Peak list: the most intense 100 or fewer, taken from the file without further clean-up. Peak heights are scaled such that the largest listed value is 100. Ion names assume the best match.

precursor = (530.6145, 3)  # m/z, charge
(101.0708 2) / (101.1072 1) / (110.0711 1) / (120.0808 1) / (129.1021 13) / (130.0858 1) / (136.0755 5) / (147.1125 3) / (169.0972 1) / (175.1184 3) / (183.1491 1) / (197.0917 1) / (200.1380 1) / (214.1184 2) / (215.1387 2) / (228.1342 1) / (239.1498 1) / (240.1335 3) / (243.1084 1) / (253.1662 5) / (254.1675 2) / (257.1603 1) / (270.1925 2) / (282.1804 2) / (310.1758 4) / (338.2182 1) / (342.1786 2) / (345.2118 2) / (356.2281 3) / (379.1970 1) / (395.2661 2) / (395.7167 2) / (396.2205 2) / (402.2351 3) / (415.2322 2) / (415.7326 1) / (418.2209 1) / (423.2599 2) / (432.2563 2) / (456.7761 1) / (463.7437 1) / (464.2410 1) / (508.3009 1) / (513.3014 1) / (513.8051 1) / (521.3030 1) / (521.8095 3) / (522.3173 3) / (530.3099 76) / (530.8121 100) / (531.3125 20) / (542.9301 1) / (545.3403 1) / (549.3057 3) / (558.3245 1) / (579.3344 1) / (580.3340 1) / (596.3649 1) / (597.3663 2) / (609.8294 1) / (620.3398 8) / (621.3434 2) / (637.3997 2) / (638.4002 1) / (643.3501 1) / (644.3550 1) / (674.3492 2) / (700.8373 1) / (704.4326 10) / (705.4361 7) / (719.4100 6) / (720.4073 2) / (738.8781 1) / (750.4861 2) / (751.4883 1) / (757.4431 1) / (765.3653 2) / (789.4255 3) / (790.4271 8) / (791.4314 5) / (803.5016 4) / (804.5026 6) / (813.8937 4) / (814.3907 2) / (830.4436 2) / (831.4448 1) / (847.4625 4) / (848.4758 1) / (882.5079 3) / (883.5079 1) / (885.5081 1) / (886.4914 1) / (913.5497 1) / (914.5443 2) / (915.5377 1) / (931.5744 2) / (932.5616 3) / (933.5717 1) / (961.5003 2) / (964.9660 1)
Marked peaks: 147.1125 -> y1 +K; 558.3245 -> y5; 882.5079 -> y8 +PLN; 609.8294 -> y12²⁺; 674.3492 -> y13²⁺ +E; 738.8781 -> y14²⁺ +E; 129.1021 -> y1-H2O; 130.0858 -> y1-NH3; 214.1184 -> y4-H2O²⁺; 215.1387 -> a2; 101.1072 -> immonium K; 110.0711 -> immonium H; 883.5079 -> y8 13C
Putative peptide: IEEAAGHPLNLNSPK
Confidence: 90%
Theoretical neutral mass: 1588.8209 Da; Share of listed intensity explained: 8%; Cleavages seen: 6 of 14; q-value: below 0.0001; Source protein: DNA polymerase I (polA, B2UNN5); Protein's organism: Akkermansia muciniphila; Measured neutral mass: 1588.822 Da
Probably co-isolated: KQVPAILYK, charge 2, m/z 530.33; its peaks: 257.1603 -> b2; 310.1758 -> y2; 356.2281 -> b3; 423.2599 -> y3; 637.3997 -> b6; 704.4326 -> y6; 750.4861 -> b7; 803.5016 -> y7; 913.5497 -> b8

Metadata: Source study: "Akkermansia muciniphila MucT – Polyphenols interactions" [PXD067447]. The sample was obtained from Akkermansia muciniphila ATCC BAA-835. Sample conditions: strain: MucT (ATCC BAA-835); material: cells; medium: basal medium; treatment: vehicle control; time: 21 h. The enzyme used for digestion was trypsin. Note that the data were acquired on Orbitrap Exploris 480 with HCD fragmentation.